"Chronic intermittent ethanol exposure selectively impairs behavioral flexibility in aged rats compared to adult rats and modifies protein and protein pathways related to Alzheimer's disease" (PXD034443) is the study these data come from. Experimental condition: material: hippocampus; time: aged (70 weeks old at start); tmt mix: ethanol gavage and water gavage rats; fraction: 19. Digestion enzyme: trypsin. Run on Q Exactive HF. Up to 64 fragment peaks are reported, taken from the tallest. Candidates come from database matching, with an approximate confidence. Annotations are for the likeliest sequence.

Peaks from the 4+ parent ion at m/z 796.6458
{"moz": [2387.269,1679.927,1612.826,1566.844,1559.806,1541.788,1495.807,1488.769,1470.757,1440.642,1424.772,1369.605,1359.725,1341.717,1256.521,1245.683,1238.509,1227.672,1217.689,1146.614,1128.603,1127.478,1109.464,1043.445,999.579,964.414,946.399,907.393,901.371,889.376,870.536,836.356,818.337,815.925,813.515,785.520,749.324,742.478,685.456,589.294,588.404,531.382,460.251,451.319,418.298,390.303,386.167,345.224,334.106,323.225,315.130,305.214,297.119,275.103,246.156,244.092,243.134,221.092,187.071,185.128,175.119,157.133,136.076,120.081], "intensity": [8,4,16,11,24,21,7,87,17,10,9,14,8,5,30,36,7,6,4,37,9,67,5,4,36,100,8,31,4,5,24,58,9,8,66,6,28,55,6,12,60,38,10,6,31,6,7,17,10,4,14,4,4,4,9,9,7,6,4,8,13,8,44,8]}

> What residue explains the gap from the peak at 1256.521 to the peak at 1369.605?
Gap 113.084: leucine or isoleucine (L/I), residue mass 113.084.

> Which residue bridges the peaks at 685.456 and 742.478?
Gap of 57.022 observed, consistent with residue mass 57.021 for glycine (G).

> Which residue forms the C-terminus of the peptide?
Arginine (R).

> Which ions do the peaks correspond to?
175.12: y1, 246.16: y2, 345.22: y3, 460.25: y4, 589.29: y5, 749.32: y6, 836.36: y7, 907.39: y8, 964.41: y9, 1127.48: y10, 1256.52: y11, 1369.61: y12, 1440.64: y13, 418.30: b1, 531.38: b2, 588.40: b3, 685.46: b4, 742.48: b5, 813.52: b6, 870.54: b7, 999.58: b8, 1146.61: b9, 1245.68: b10, 1359.73: b11, 1488.77: b12, 1559.81: b13, 889.38: y8-18, 946.40: y9-18, 1109.46: y10-18, 1238.51: y11-18, 1128.60: b9-18, 1227.67: b10-18, 1341.72: b11-18, 1424.77: b12-64, 1470.76: b12-18, 1495.81: b13-64, 1541.79: b13-18, 1566.84: b14-64, 1612.83: b14-18, 1679.93: b15-64, 390.30: a1, 785.52: a6, 1217.69: a10, 157.13: internal-AL-28, 185.13: internal-AL, 187.07: internal-GE, 221.09: internal-YG, 243.13: internal-LE, 244.09: internal-NE, 297.12: internal-NEA-18, 315.13: internal-NEA, 334.11: internal-GEM(ox), 386.17: internal-NEAA, 136.08: immonium Y, 305.21: cleaved tag

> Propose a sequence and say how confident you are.
(tmtpro)-ILGPGAGEM(ox)VNEAALALEYGASC(cam)EDVAR
Estimated confidence: secure, 99%

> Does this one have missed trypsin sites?
No.

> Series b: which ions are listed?
b1, b2, b3, b4, b5, b6, b7, b8, b9, b10, b11, b12 and b13.